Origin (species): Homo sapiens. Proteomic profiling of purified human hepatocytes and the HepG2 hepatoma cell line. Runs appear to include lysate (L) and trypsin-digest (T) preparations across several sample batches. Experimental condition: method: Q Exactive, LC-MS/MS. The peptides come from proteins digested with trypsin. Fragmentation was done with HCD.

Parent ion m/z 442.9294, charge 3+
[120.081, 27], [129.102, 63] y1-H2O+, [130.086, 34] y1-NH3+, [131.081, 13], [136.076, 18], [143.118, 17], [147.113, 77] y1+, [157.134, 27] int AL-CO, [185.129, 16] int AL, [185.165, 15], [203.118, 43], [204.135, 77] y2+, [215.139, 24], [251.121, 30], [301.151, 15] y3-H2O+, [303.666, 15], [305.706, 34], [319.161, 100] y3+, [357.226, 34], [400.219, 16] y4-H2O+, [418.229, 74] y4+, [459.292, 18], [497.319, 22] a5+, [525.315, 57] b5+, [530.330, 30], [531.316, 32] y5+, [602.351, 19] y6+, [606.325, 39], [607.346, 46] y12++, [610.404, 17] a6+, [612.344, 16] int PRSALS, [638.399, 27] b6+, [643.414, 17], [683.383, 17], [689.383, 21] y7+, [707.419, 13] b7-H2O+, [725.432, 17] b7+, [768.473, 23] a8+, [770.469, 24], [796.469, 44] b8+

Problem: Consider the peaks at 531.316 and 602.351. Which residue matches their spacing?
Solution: Between the peaks lies a gap of 71.035, matching alanine (A), for which the residue mass is 71.037.

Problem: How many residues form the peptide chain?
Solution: 13 residues long.

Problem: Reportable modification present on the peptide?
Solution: Yes, it has deamidation on N11.

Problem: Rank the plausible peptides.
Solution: IPRSALSAIVN(deam)GK
P(correct): 0.99

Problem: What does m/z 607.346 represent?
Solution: You are looking at y12++ at m/z 607.346, which corresponds to the last 12 residues (PRSALSAIVNGK), charge 2+.

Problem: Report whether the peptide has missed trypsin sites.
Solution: The sequence shows 1: after R3.

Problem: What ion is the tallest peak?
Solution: m/z 319.161 = y3+; the last 3 residues (NGK), charge 1+.